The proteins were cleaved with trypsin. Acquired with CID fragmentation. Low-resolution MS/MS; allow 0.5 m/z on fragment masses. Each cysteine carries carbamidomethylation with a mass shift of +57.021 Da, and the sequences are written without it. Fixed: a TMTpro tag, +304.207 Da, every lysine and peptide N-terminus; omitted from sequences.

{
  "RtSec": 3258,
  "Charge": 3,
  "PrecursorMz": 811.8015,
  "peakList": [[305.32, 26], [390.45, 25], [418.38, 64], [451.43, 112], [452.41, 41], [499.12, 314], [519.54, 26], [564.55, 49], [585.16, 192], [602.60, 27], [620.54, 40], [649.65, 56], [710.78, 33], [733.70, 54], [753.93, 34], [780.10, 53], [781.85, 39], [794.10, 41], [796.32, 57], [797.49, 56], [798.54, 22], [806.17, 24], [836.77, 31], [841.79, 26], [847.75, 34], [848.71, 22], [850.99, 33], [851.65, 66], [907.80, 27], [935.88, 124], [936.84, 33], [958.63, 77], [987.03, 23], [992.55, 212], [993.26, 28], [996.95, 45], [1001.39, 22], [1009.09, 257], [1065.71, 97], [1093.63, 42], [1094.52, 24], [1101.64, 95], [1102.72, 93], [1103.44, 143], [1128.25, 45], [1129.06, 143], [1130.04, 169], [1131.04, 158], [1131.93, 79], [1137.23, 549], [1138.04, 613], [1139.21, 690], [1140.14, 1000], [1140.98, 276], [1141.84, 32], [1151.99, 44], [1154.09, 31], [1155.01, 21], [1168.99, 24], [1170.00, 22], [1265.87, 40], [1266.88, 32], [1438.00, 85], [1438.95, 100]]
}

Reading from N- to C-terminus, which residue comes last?
Lysine, i.e. K.

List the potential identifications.
LTTINCEEGDKLK 99%

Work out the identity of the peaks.
* 451.43 = y1
* 564.55 = y2
* 996.95 = y3
* 499.12 = y3++
* 1168.99 = y5
* 585.16 = y5++
* 649.65 = y6++
* 794.10 = y8++
* 850.99 = y9++
* 907.80 = y10++
* 418.38 = b1
* 519.54 = b2
* 620.54 = b3
* 733.70 = b4
* 847.75 = b5
* 1265.87 = b8
* 1438.00 = b10
* 935.88 = b11++
* 390.45 = a1
* 452.41 = y1 iso1
* 848.71 = b5 iso1
* 1170.00 = y5 iso1
* 1266.88 = b8 iso1